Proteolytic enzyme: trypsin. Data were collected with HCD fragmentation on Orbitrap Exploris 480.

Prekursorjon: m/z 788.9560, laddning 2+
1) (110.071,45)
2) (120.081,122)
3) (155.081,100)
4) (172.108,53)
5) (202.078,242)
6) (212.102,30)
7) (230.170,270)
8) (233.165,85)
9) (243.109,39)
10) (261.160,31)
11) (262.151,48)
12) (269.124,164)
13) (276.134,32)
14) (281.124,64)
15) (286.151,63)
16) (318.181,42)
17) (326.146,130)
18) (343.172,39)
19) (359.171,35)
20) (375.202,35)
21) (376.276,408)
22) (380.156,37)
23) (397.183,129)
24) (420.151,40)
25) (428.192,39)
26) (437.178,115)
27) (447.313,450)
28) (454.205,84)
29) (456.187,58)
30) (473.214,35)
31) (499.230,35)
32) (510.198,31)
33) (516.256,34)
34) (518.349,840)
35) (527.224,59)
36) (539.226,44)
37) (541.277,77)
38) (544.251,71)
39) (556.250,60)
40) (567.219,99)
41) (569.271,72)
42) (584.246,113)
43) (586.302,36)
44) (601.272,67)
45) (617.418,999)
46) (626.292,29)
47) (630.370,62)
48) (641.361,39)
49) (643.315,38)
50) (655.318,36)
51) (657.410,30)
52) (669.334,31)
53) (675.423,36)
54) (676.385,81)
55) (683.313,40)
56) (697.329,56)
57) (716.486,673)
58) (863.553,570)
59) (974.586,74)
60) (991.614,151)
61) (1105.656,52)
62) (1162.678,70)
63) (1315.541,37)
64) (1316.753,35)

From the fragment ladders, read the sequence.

With a charge of 2+, the precursor at m/z 788.9560 amounts to 1575.897 Da as a neutral molecule.

y ions: C-terminus first, starting mass water plus a proton (19.018):
y1 376.276: +357.258 = K(+229.16)
y2 447.313: +71.037 = A
y3 518.349: +71.036 = A
y4 617.418: +99.069 = V
y5 716.486: +99.068 = V
y6 863.553: +147.067 = F
y7 991.614: +128.061 = Q
y8 1105.656: +114.042 = N
y9 1162.678: +57.022 = G
y11 1316.753: +154.075 = perhaps G + P (order unknown)
MH+ minus the last y ion: 260.15 = perhaps F + L/I (order unknown)

Series: b; read from: N-terminus; start: a proton (1.007):
b2 261.160: +260.153 = perhaps F + L/I (order unknown)
b3 318.181: +57.021 = G
b(n) 586.302: +268.121 = unidentified residues

b 318.181 plus y 1162.678 differs from the neutral mass plus two protons by 97.05 = P

Reading, N- to C-terminus: <gap 260.153>GPGNQFVVAAK(tmt) (unresolved stretches are given as masses).

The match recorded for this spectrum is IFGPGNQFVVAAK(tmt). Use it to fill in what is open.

The gap of 260.153 is IF, calculated 260.152.
Peptide mass: 1575.898 Da (calculated).

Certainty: confident
Marked peaks: {"120.081": "Imm-F", "155.081": "int. GP", "212.102": "int. GPG", "230.170": "intact tag", "233.165": "a2", "243.109": "int. NQ", "261.160": "b2", "269.124": "int. PGN", "276.134": "int. QF", "318.181": "b3", "326.146": "int. GPGN", "359.171": "int. FGPG", "375.202": "int. QFV", "376.276": "y1", "397.183": "int. PGNQ", "447.313": "y2", "518.349": "y3", "544.251": "int. PGNQF", "569.271": "b6-NH3", "586.302": "b6", "617.418": "y4", "630.370": "y10++", "697.329": "b7-NH3", "716.486": "y5", "863.553": "y6", "974.586": "y7-NH3", "991.614": "y7", "1105.656": "y8", "1162.678": "y9", "1316.753": "y11"}